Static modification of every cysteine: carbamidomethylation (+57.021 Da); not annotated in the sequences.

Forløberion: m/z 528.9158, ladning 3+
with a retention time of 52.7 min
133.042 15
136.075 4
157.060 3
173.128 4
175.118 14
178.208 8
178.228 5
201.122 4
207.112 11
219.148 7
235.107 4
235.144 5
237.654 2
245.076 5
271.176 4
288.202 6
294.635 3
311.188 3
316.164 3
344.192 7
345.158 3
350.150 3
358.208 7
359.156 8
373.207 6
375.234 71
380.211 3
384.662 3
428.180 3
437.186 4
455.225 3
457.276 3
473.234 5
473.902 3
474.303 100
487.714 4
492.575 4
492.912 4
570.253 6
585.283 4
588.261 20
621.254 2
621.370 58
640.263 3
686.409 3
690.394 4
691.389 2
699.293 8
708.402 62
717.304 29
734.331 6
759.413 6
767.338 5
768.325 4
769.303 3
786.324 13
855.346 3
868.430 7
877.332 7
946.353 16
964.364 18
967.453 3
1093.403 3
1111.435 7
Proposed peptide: K(+114.04)TEDECSFVSLR
Confidence: high
Monoisotopic mass: 1583.7250 Da
Error: +0.4 ppm
Matched intensity: 80%
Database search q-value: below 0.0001
Protein match: E3 ubiquitin-protein ligase RNF213 (RNF213, Q63HN8)
Protein positions: 2628-2639
Organism: Homo sapiens
Precursor neutral mass: 1583.726 Da
Residues the ladder does not order: K1-T2
Explained peaks:
133.042 15 = immonium C(cam)
136.075 4 = unknown
157.060 3 = unknown
173.128 4 = int(SL-28)
175.118 14 = y1
178.208 8 = unknown
178.228 5 = unknown
201.122 4 = int(SL)
207.112 11 = int(SF-28)
219.148 7 = unknown
235.107 4 = int(SF)
235.144 5 = unknown
237.654 2 = y4(2+)
245.076 5 = int(ED)
271.176 4 = y2-17
288.202 6 = y2
294.635 3 = b4(2+)
311.188 3 = y5(2+)
316.164 3 = unknown
344.192 7 = b2
345.158 3 = unknown
350.150 3 = b5-18(2+)
358.208 7 = y3-17
359.156 8 = b5(2+)
373.207 6 = unknown
375.234 71 = y3
380.211 3 = unknown
384.662 3 = unknown
428.180 3 = unknown
437.186 4 = unknown
455.225 3 = b3-18
457.276 3 = y4-17
473.234 5 = b3
473.902 3 = unknown
474.303 100 = y4
487.714 4 = unknown
492.575 4 = unknown
492.912 4 = unknown
570.253 6 = b4-18
585.283 4 = unknown
588.261 20 = b4
621.254 2 = unknown
621.370 58 = y5
640.263 3 = b10-18(2+)
686.409 3 = unknown
690.394 4 = y6-18
691.389 2 = unknown
699.293 8 = b5-18
708.402 62 = y6
717.304 29 = b5
734.331 6 = unknown
759.413 6 = unknown
767.338 5 = unknown
768.325 4 = unknown
769.303 3 = unknown
786.324 13 = unknown
855.346 3 = unknown
868.430 7 = y7
877.332 7 = b6
946.353 16 = b7-18
964.364 18 = b7
967.453 3 = unknown
1093.403 3 = unknown
1111.435 7 = b8

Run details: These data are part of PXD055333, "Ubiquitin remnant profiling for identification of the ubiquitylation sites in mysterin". Sample source (organism): Homo sapiens. Experimental condition: strain: HEK293T; material: cells; genotype: mysterin RING finger mutant (H4014N) overexpression; extract: K-ε-GG ubiquitin remnant peptide enrichment. Protease used: trypsin. The fragmentation method was HCD, and the measurements were made on Orbitrap Fusion Lumos.